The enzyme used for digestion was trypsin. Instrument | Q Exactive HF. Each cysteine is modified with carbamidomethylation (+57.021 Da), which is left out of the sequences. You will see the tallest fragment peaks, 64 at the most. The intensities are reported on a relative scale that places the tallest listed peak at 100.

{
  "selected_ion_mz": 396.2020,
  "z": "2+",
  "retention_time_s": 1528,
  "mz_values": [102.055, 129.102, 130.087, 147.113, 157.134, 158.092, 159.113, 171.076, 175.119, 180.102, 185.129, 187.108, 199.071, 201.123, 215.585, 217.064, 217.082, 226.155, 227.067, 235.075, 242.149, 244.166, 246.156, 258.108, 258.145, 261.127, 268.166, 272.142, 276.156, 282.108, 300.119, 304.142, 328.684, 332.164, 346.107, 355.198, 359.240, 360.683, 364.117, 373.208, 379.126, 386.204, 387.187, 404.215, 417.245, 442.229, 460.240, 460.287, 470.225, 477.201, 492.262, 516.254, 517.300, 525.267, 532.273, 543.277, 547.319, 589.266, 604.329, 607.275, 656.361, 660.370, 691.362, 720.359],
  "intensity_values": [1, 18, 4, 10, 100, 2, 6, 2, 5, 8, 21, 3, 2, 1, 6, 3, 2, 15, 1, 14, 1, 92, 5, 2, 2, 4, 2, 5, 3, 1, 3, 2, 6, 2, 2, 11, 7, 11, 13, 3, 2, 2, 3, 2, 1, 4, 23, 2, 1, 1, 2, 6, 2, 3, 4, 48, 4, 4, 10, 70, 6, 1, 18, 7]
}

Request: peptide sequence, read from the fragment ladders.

A precursor at m/z 396.2020 with charge 2+ means a neutral mass of 790.389 Da.

Beginning at water plus a proton (19.018), read the y ions from the C-terminus:
y1 147.113: +128.095 = K
y2 244.166: +97.053 = P
y3 373.208: +129.042 = E
y4 460.240: +87.032 = S
y5 607.275: +147.035 = M(+15.99)
y6 720.359: +113.084 = L/I
The gap from the last y ion to the whole peptide (MH+) is 71.04, which corresponds to A

b ladder as read from the N-terminus, with a proton (1.007) as the base:
b2 185.129: +184.122 = a mass that would fit A + L/I
b3 332.164: +147.035 = M(+15.99)

ALM[Oxidation]SEPK, calculated mass 790.389 Da, is the peptide that was matched. These steps cannot tell L from I.

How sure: 99%
Fragment assignments:
  102.055 imm E
  129.102 y1-18
  130.087 y1-17
  147.113 y1
  157.134 a2
  185.129 b2
  199.071 int SE-18
  217.064 int M[Oxidation]S-18
  217.082 int SE
  226.155 y2-18
  235.075 int M[Oxidation]S
  244.166 y2
  261.127 int LM[Oxidation]
  268.166 b3-64
  272.142 y5-64^2
  304.142 y5^2
  328.684 y6-64^2
  332.164 b3
  346.107 int M[Oxidation]SE-18
  355.198 y3-18
  360.683 y6^2
  364.117 int M[Oxidation]SE
  373.208 y3
  442.229 y4-18
  460.240 y4
  477.201 int LM[Oxidation]SE
  543.277 y5-64
  589.266 y5-18
  607.275 y5
  656.361 y6-64
  720.359 y6